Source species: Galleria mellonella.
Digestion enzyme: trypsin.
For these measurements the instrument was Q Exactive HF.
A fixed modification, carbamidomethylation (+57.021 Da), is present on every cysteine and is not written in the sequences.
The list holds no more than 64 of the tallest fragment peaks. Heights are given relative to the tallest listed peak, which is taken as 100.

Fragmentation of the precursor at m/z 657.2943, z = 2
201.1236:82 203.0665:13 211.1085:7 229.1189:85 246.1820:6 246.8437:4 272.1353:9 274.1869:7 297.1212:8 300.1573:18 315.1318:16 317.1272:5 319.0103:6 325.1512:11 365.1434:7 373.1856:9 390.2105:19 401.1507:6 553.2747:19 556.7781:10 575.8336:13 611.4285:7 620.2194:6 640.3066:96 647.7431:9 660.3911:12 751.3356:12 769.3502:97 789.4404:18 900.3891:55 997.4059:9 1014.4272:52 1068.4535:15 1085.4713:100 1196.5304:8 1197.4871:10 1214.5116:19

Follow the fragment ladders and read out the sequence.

With a charge of 2+, the precursor at m/z 657.2943 amounts to 1312.574 Da as a neutral molecule.

The y ions, taken from the C-terminus, build up from water plus a proton (19.018):
y? 390.2105: +371.1927 = a gap, left open
y? 553.2747: +163.0642 = Y
y? 640.3066: +87.0319 = S
y? 769.3502: +129.0436 = E
y? 900.3891: +131.0389 = M
y? 1014.4272: +114.0381 = N
y? 1085.4713: +71.0441 = A
y? 1214.5116: +129.0403 = E
Last y ion to whole peptide (MH+): 99.07 = V

b series, N-terminal residue first, counted from a proton (1.007):
b2 229.1189: +228.1116 = a gap that fits D + L/I, or E + V, or M + P (order open)
b3 300.1573: +71.0384 = A

Together the steps give VEANMESY[371.1927 Da], with each open stretch written as its mass.

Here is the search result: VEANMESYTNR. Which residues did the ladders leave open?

The gap of 371.1927 is TNR, calculated 371.192.
The whole peptide comes to 1312.572 Da, against 1312.574 measured.

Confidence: 99%
Fragment ions:
201.1236,a2
211.1085,b2-H2O
229.1189,b2
272.1353,y2-NH3
297.1212,internal-EAN-H2O
300.1573,b3
315.1318,internal-EAN
317.1272,internal-ANM
373.1856,y3-NH3
390.2105,y3
553.2747,y4
640.3066,y5
751.3356,y6-H2O
769.3502,y6
900.3891,y7
997.4059,y8-NH3
1014.4272,y8
1068.4535,y9-NH3
1085.4713,y9
1197.4871,y10-NH3
1214.5116,y10